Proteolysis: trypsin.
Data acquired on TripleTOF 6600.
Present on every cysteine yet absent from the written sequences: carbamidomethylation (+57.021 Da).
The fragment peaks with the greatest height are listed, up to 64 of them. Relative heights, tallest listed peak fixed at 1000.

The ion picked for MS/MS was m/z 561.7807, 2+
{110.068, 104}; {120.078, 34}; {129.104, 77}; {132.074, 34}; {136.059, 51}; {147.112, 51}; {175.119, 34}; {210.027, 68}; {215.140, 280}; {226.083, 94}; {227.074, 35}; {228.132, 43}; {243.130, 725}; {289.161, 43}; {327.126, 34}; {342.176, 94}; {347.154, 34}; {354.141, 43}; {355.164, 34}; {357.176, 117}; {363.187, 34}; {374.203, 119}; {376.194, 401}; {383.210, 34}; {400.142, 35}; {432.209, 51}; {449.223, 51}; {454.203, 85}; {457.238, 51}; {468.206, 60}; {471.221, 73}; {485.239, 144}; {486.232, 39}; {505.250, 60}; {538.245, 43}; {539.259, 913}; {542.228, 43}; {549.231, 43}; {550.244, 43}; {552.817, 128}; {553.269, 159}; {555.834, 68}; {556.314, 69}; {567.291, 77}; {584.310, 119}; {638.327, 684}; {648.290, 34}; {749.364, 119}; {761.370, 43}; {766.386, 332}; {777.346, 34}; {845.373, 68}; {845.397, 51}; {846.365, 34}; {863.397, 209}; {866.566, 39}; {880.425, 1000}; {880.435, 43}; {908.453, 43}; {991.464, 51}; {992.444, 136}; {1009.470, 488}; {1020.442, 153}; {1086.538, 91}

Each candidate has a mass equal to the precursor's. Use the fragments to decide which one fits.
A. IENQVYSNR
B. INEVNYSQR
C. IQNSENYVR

IENQVYSNR, candidate A. Matched b and y ions by option: 12 for A, 6 for B and 2 for C.

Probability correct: 0.99
Ion assignments: y7+ (880.425) | y4+ (539.259) | b2+ (243.130) | y5+ (638.327) | y8+ (1009.470) | y3+ (376.194) | y6+ (766.386) | a2+ (215.140) | y7-NH3+ (863.397) | p-NH3++ (553.269) | b4+ (485.239) | y8-NH3+ (992.444) | y6-NH3+ (749.364) | b5+ (584.310) | b3+ (357.176) | internal NQV (342.176) | internal ENQV (471.221) | b4-NH3+ (468.206) | y7-NH3++ (432.209) | a4+ (457.238) | y8-H2O+ (991.464) | y2+ (289.161) | y1+ (175.119)